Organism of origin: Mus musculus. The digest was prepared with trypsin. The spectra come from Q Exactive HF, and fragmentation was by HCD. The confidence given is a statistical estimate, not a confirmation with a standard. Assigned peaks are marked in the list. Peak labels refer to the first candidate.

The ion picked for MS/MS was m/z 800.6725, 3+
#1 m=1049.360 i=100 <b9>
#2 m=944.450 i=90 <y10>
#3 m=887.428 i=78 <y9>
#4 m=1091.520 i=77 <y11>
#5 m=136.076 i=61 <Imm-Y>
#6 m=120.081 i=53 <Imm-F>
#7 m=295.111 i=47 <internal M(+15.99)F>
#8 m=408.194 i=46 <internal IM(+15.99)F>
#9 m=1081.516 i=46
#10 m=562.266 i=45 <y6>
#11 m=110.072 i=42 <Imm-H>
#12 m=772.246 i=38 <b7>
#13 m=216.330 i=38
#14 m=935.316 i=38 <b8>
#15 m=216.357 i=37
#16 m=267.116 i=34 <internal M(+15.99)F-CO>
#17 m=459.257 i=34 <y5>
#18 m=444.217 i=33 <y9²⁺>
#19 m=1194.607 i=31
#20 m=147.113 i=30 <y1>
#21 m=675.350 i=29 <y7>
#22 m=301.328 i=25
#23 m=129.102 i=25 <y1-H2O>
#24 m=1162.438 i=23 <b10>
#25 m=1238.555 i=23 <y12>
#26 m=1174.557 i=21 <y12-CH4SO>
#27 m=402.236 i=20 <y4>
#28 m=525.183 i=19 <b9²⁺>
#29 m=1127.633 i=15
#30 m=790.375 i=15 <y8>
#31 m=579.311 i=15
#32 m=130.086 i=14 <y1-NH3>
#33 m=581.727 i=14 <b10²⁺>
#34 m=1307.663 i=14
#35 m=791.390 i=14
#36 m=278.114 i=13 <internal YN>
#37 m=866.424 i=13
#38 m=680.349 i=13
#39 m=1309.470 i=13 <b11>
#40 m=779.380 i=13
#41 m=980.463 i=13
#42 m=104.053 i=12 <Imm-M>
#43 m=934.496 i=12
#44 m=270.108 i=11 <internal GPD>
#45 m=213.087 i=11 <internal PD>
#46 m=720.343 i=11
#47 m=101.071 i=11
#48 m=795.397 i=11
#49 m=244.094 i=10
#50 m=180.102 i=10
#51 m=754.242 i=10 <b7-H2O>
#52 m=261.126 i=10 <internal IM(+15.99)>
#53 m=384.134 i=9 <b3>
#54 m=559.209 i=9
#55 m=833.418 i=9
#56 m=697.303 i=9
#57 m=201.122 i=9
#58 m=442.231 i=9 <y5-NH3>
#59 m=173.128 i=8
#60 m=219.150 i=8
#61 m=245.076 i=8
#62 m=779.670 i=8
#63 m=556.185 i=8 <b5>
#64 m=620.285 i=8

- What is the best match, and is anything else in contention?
  DMHGDSEYNIM(+15.99)FGPDICGPGTK
Estimated probability: 0.99

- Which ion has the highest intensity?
  The peak at m/z 1049.360 belongs to b9, i.e. the first 9 residues (DMHGDSEYN), charge 1+.

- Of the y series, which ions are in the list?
  y1, y4, y5, y6, y7, y8, y9, y10, y11 and y12.

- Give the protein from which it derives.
  Calreticulin (Calr, P14211), residues 121 to 142.

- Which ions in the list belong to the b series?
  b3, b5, b7, b8, b9, b10 and b11.